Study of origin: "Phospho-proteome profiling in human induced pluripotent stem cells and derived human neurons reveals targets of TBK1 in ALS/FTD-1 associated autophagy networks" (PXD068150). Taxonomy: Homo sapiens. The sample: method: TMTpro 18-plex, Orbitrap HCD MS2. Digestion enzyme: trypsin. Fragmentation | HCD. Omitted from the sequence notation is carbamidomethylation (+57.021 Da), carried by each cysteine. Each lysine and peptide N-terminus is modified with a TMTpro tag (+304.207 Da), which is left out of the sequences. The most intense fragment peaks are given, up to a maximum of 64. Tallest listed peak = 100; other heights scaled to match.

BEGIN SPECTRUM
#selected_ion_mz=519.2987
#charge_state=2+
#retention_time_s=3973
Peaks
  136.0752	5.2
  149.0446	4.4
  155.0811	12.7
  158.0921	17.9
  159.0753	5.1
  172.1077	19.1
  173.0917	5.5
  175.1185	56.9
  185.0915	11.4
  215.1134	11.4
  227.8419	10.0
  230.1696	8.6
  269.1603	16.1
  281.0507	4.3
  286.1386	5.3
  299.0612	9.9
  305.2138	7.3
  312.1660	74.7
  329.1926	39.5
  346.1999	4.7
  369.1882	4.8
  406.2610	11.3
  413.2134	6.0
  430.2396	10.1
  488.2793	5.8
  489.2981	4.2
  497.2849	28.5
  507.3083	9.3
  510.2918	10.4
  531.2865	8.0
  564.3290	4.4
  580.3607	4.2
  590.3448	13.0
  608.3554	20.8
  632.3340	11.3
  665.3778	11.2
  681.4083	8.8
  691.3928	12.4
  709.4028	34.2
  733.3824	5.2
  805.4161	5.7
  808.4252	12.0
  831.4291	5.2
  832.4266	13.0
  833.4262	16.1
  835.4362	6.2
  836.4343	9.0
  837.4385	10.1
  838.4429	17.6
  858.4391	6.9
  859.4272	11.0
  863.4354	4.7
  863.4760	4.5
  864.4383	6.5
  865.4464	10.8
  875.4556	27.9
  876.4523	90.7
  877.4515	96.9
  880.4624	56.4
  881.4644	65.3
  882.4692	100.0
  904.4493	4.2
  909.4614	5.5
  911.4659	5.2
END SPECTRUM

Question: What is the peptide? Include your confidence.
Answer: TTTTPGR
Chance of being right: 99%
Not ruled out: none found

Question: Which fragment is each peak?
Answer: y3-NH3 = 312.1660 | y1 = 175.1185 | y3 = 329.1926 | b4 = 709.4028 | b3 = 608.3554 | y1-NH3 = 158.0921 | b3-H2O = 590.3448 | b4-H2O = 691.3928 | y2-NH3 = 215.1134 | y6 = 632.3340 | b1 = 406.2610 | p-H2O 2+ = 510.2918 | y4 = 430.2396 | b2 = 507.3083 | a4 = 681.4083 | y5 = 531.2865 | intact tag = 305.2138 | y4-NH3 = 413.2134 | b6 = 863.4760 | b2-H2O = 489.2981 | a3 = 580.3607

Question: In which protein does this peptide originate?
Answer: High mobility group protein HMG-I/HMG-Y (HMGA1, P17096), residues 75 to 81.

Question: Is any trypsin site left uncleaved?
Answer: It has none.

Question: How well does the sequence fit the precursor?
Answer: Compared with the calculated m/z (519.2992), the error amounts to -0.9 ppm.